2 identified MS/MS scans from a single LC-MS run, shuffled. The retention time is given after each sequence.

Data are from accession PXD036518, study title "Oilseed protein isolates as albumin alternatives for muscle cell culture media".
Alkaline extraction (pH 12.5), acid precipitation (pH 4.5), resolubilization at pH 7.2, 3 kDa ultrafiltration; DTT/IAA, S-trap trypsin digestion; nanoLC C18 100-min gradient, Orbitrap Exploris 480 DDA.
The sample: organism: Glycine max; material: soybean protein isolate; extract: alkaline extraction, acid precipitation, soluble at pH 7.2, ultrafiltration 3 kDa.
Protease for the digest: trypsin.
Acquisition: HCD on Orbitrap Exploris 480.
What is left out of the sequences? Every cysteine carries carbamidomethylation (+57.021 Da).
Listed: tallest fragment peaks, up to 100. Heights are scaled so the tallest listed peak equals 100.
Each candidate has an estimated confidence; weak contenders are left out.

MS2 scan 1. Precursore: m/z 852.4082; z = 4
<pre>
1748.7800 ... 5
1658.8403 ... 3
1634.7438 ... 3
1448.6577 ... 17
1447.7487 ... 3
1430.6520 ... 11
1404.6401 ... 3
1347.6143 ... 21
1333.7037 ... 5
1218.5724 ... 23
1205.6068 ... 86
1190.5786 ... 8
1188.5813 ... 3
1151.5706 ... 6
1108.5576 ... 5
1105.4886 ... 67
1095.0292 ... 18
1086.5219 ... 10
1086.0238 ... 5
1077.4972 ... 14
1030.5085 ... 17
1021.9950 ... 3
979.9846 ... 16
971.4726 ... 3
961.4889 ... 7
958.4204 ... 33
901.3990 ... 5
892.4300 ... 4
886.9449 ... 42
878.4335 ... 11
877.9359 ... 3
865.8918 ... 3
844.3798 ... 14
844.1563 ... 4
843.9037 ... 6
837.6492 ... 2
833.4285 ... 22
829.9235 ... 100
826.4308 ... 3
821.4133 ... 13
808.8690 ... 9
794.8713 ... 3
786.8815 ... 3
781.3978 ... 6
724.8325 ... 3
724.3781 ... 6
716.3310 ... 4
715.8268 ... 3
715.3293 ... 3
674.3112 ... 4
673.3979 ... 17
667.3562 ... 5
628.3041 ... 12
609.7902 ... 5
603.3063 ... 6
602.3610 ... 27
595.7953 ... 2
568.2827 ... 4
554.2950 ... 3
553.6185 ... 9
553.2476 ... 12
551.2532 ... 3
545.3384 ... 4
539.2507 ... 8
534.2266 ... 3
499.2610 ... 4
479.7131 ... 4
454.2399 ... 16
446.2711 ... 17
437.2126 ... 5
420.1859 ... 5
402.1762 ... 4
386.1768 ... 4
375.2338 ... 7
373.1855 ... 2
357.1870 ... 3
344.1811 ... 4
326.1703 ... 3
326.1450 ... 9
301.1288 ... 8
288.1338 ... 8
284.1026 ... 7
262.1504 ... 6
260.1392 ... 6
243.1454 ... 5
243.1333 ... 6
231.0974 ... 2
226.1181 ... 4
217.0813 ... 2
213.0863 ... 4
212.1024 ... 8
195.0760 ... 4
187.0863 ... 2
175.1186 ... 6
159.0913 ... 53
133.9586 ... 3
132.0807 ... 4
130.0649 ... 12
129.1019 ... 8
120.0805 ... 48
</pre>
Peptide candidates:
1) DNRIESEGGFIETWNPNNKPFQCAGVALSR, 99%
Ions assigned: {"120.0805": "imm. F", "159.0913": "imm. W", "175.1186": "y1", "212.1024": "internal-NP", "213.0863": "internal-ET-H2O", "217.0813": "internal-ES", "231.0974": "internal-ET", "243.1333": "internal-IE", "243.1454": "internal-NK", "260.1392": "internal-TW-CO", "262.1504": "y2", "288.1338": "internal-TW", "301.1288": "internal-WN", "326.1450": "internal-NPN", "326.1703": "internal-IET-H2O", "344.1811": "internal-IET", "357.1870": "internal-NNK", "373.1855": "internal-PFQ", "375.2338": "y3", "386.1768": "b3", "402.1762": "internal-TWN", "446.2711": "y4", "454.2399": "internal-PNNK", "479.7131": "b9++", "499.2610": "b4", "545.3384": "y5", "553.2476": "b10++", "553.6185": "y15+++", "602.3610": "y6", "603.3063": "y11++", "609.7902": "b11++", "628.3041": "b5", "667.3562": "y12++", "673.3979": "y7", "674.3112": "b12++", "715.3293": "b6", "715.8268": "b13-H2O++", "716.3310": "b13-H2O++ iso1", "724.3781": "y13++", "724.8325": "b13++", "781.3978": "y14++", "808.8690": "b14-H2O++", "821.4133": "y15-NH3++", "829.9235": "y15++", "833.4285": "y8", "844.3798": "b7", "865.8918": "b15-H2O++", "877.9359": "y16-H2O++", "878.4335": "y16-NH3++", "886.9449": "y16++", "901.3990": "b8", "958.4204": "b9", "961.4889": "y9", "971.4726": "y17-NH3++", "979.9846": "y17++", "1021.9950": "y18-NH3++", "1030.5085": "y18++", "1077.4972": "a10", "1086.0238": "y19-H2O++", "1086.5219": "y19-NH3++", "1095.0292": "y19++", "1105.4886": "b10", "1108.5576": "y10", "1151.5706": "y20++", "1188.5813": "y11-NH3", "1190.5786": "a11", "1205.6068": "y11", "1218.5724": "b11", "1333.7037": "y12", "1347.6143": "b12", "1430.6520": "b13-H2O", "1447.7487": "y13", "1448.6577": "b13", "1634.7438": "b14", "1658.8403": "y15", "1748.7800": "b15"}
Recorded at 53.7 min

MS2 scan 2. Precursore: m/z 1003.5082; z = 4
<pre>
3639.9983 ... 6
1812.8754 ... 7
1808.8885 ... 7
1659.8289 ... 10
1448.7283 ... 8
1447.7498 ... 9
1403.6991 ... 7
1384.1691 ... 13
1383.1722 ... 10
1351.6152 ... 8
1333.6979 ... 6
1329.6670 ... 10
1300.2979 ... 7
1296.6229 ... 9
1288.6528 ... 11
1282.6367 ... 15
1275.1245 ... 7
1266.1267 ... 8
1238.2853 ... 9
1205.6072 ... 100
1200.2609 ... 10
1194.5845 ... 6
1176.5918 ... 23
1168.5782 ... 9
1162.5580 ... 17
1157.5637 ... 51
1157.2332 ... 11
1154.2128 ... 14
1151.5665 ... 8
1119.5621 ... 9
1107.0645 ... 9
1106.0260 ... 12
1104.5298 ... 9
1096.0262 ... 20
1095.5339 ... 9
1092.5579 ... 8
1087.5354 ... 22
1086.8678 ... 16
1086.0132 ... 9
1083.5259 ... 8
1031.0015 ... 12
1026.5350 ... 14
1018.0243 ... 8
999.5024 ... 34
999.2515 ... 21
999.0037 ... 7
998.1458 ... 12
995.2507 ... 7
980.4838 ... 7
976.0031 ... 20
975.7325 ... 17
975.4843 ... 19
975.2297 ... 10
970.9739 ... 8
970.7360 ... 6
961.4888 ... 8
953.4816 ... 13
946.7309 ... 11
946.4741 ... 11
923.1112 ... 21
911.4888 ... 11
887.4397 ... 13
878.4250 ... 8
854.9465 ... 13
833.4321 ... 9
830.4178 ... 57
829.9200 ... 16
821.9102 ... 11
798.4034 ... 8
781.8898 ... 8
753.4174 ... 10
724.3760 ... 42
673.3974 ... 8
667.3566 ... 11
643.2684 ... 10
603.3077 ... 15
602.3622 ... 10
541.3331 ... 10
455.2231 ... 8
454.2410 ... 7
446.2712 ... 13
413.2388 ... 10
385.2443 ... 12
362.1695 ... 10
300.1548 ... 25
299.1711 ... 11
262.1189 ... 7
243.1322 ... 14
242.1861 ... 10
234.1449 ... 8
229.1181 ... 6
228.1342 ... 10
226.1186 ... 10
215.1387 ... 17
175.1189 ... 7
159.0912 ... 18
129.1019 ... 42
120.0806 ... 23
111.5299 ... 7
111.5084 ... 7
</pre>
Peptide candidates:
1) LN(+0.98)ALKPDNRIESEGGLIETWNPN(+0.98)NKPFQCAGVALSR, 95%
Ions assigned: {"120.0806": "imm. F", "159.0912": "imm. W", "175.1189": "y1", "215.1387": "internal-IE-CO", "228.1342": "internal-GGL", "229.1181": "b2", "242.1861": "internal-LK", "243.1322": "internal-IE", "299.1711": "internal-AGVA", "300.1548": "b3", "385.2443": "a4", "413.2388": "b4", "446.2712": "y4", "455.2231": "internal-KPDN", "541.3331": "b5", "602.3622": "y6", "603.3077": "y11++", "667.3566": "y12++", "673.3974": "y7", "724.3760": "y13++", "753.4174": "b7", "781.8898": "y14++", "798.4034": "b15++", "821.9102": "y15-NH3++", "830.4178": "y15++", "833.4321": "y8", "854.9465": "b16++", "878.4250": "y16-H2O++", "887.4397": "y16++", "911.4888": "b17++", "946.4741": "y34++++", "946.7309": "y34++++ iso1", "961.4888": "y9", "975.2297": "y35++++", "975.4843": "y35++++ iso1", "975.7325": "y35++++ iso2", "976.0031": "b18++", "980.4838": "y17++", "999.0037": "p-H2O++++", "999.2515": "p-NH3++++", "999.5024": "p-NH3++++ iso1", "1018.0243": "b19-NH3++", "1026.5350": "b19++", "1031.0015": "y18++", "1086.8678": "y29+++", "1095.5339": "y19++", "1096.0262": "y19++ iso1", "1119.5621": "b20++", "1157.5637": "y31+++", "1176.5918": "b21++", "1200.2609": "y32+++", "1205.6072": "y11", "1282.6367": "b23++", "1333.6979": "y12", "1403.6991": "b25++", "1447.7498": "y13", "1659.8289": "y15"}
Recorded at 53.8 min